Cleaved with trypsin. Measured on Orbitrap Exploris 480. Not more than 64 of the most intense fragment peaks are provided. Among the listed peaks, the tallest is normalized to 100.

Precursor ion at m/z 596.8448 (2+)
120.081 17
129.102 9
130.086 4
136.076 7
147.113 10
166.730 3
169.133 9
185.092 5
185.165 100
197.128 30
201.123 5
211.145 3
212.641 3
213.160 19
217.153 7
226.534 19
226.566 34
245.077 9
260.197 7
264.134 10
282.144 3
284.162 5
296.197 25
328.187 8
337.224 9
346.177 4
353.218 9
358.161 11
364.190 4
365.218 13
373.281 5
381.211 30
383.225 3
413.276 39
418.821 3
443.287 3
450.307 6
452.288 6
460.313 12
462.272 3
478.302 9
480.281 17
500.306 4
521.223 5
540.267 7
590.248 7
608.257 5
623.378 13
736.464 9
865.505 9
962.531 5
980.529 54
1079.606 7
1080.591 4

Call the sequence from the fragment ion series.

Converting the precursor at m/z 596.8448 (2+) to neutral mass gives 1191.675 Da.

y ions read from the C-terminal end; the starting point is water plus a proton (19.018):
y1 147.113: +128.095 = K
y2 260.197: +113.084 = L/I
y3 373.281: +113.084 = L/I
y4 460.313: +87.032 = S
y5 623.378: +163.065 = Y
y6 736.464: +113.086 = L/I
y7 865.505: +129.041 = E
y8 980.529: +115.024 = D
y9 1079.606: +99.077 = V
Spacing between the final y ion and MH+: 113.08 = L/I

b ions, from the N-terminus, starting at a proton (1.007):
b2 213.160: +212.153 = a gap (could be L/I + V, in either order)
b3 328.187: +115.027 = D

The peptide in the match is LVDELYSLLK, at 1191.675 Da by calculation. These steps cannot tell L from I.

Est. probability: 0.99
Peaks accounted for:
| m/z | ion |
|---|---|
| 185.165 | a2 |
| 980.529 | y8 |
| 213.160 | b2 |
| 623.378 | y5 |
| 460.313 | y4 |
| 358.161 | DEL internal |
| 147.113 | y1 |
| 865.505 | y7 |
| 245.077 | DE internal |
| 129.102 | y1-H2O |
| 736.464 | y6 |
| 328.187 | b3 |
| 260.197 | y2 |
| 1079.606 | y9 |
| 136.076 | immonium Y |
| 373.281 | y3 |
| 521.223 | DELY internal |
| 201.123 | SL internal |
| 346.177 | LYS-H2O internal |
| 130.086 | y1-NH3 |
| 364.190 | LYS internal |
| 443.287 | y4-NH3 |